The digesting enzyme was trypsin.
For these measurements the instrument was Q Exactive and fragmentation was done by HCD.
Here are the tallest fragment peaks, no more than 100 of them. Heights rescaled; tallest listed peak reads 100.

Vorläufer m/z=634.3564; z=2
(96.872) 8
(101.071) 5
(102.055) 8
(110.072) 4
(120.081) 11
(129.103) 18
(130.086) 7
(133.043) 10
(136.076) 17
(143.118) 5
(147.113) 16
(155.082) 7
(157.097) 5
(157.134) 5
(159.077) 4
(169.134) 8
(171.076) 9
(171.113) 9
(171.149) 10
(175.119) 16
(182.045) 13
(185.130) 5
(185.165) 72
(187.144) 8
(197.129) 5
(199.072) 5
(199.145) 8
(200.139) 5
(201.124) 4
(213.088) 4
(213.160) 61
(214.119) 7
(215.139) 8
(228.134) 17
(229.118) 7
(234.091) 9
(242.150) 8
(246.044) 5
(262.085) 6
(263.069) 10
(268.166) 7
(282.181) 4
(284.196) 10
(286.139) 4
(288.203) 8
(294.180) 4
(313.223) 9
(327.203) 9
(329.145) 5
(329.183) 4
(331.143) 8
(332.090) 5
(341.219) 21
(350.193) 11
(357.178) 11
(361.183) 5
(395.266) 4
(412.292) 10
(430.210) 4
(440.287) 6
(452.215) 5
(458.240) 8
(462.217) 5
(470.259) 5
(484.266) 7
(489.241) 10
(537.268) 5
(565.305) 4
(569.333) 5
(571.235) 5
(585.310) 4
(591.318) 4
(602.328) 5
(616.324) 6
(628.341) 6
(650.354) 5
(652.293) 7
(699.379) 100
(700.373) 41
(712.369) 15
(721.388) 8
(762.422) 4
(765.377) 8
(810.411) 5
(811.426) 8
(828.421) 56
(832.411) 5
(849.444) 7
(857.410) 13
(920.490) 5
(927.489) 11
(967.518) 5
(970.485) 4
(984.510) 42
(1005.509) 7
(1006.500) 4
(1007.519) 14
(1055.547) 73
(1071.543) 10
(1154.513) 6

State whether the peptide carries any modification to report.
No.

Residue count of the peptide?
Residues: 13.

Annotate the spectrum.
{"y1": 175.119, "y3": 361.183, "y5": 489.241, "y6": 602.328, "y7": 699.379, "y7 2+": 350.193, "y8": 828.421, "y9": 927.489, "y10": 984.510, "y11": 1055.547, "b2": 213.160, "b3": 284.196, "b4": 341.219, "b5": 440.287, "b6": 569.333, "y8-H2O": 810.411, "a2": 185.165, "a4": 313.223, "a5": 412.292, "GV-CO internal": 129.103, "LG-CO internal": 143.118, "GV internal": 157.097, "LA-CO internal": 157.134, "LG internal": 171.113, "LA internal": 185.130, "VE-CO internal": 201.124, "AGV internal": 228.134, "VE internal": 229.118, "LAG internal": 242.150, "PLG internal": 268.166, "GVE internal": 286.139, "AGVE internal": 357.178, "Imm-E": 102.055}

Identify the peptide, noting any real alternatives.
VLAGVEPLGAGER
Conf.: 0.99
Likely co-fragmented peptide: DM(+15.99)SAQALNEFK (2+, m/z 635.29): y1 147.113, b2 263.069, y2 294.180, y4 537.268, y5 650.354, y6 721.388, y7 849.444, y8 920.490, y9 1007.519